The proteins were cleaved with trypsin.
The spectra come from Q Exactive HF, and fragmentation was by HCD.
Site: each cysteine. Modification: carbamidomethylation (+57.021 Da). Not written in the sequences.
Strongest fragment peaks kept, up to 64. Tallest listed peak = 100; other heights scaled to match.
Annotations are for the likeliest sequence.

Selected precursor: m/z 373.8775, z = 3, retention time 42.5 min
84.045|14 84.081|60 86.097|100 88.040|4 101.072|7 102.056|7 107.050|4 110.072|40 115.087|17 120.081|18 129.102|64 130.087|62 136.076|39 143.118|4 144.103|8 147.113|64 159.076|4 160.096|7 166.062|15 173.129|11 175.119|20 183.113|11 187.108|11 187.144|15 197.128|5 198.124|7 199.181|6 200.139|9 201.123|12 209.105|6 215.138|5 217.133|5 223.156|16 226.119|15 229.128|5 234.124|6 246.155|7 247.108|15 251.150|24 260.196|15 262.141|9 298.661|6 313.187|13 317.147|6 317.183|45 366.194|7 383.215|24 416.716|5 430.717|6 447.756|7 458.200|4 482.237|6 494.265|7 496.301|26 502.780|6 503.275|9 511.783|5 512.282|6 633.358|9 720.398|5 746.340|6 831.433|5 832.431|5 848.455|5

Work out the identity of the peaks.
84.045 imm. Q-NH3
84.081 imm. K-NH3
86.097 imm. L/I
88.040 imm. D
101.072 imm. Q
129.102 y1-H2O
130.087 y1-NH3
136.076 imm. Y
147.113 y1
198.124 a2
226.119 b2
260.196 y2
298.661 b5^2
430.717 b7^2
447.756 y7^2
502.780 y8-H2O^2
503.275 y8-NH3^2
511.783 y8^2
512.282 y8^2 M+1

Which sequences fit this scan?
{"PQVDRYTLK": "98%"}

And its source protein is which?
Adenosylhomocysteinase (ahcy-1, P27604, Caenorhabditis elegans), residues 325 to 333.

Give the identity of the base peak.
The ion imm. L/I gives the peak at m/z 86.097; it corresponds to the immonium ion of leucine or isoleucine.